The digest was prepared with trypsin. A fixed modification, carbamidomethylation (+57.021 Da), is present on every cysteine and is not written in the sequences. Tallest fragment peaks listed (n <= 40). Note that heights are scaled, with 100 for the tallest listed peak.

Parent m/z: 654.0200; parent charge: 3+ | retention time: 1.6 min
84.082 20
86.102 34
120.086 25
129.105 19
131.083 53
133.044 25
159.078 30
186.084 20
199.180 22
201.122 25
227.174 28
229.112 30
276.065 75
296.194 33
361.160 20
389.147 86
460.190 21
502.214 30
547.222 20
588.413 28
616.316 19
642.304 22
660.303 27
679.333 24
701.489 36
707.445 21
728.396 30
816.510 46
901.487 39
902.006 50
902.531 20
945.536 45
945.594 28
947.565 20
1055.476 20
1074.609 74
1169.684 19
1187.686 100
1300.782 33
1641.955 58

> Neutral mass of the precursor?
Neutral mass: 1959.038 Da; formula: (m/z − 1.00728) × 3.

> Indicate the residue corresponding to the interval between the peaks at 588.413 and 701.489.
Observed difference: 113.076. Matching residue: leucine or isoleucine (L/I). Residue mass: 113.084.

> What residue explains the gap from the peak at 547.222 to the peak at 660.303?
The interval measures 113.081 and matches leucine or isoleucine (L/I), residue mass 113.084.

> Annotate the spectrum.
1187.686	y10
389.147	internal CDI
276.065	internal CD
1074.609	y9
1641.955	y14
131.083	a2
816.510	y7
901.487	y15++
701.489	y6
1300.782	y11
159.078	b2
227.174	internal IL
588.413	y5
660.303	b6
133.044	immonium C(cam)
201.122	internal LS
199.180	internal IL-CO
642.304	b6-H2O
707.445	y12++
460.190	internal ACDI
547.222	b5
84.082	immonium K-NH3
1169.684	y10-H2O

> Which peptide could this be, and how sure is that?
#1 SACDILLLEEDLSLLKK, 0.99

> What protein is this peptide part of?
Copper-transporting ATPase (A0A6F8ES72, Helicobacter pylori), residues 716 to 732 (not unique: other genes encoding it, 10).

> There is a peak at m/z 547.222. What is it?
m/z 547.222 = b5; the first 5 residues (SACDI), charge 1+.

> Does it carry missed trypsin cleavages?
Yes: after K16 (1 in all).